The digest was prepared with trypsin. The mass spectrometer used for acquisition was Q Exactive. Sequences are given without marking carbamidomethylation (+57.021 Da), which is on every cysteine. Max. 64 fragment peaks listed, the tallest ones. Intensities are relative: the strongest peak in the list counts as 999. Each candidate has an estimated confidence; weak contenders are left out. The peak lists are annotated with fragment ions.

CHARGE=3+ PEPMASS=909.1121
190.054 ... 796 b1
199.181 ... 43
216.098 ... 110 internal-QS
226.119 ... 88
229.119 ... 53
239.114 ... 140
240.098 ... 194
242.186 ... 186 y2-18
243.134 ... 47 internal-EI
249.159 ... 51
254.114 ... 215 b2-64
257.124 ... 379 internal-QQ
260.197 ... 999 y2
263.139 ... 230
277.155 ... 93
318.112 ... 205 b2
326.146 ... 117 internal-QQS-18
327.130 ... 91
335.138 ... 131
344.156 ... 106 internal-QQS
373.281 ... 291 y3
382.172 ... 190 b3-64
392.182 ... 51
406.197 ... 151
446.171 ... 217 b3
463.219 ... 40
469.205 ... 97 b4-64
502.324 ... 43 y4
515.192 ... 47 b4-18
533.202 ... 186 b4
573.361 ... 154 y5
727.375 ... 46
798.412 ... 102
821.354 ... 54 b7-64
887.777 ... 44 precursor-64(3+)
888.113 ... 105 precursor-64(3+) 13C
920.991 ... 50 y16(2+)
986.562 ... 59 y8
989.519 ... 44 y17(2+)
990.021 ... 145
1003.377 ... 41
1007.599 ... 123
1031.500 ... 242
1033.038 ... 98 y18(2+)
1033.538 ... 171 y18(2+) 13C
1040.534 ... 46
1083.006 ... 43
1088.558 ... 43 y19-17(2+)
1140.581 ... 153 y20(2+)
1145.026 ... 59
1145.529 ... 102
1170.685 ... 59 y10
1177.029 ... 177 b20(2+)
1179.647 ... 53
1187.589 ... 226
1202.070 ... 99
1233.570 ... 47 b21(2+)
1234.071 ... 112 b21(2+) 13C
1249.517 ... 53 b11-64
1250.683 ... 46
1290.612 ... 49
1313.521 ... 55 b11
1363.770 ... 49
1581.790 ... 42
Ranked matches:
1. [Acetyl]-M[Oxidation]QQSQSHGQNEIEALRQEAEILK: secure, 99%
Calculated mass: 2724.3137 Da; Precursor mass error: +0.3 ppm; Matched intensity: 67%; Bonds covered: 14 of 22; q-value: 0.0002; Order not fixed by the main ion series: G8-E11, I12-E13, A14-L15, R16-E18, L22-K23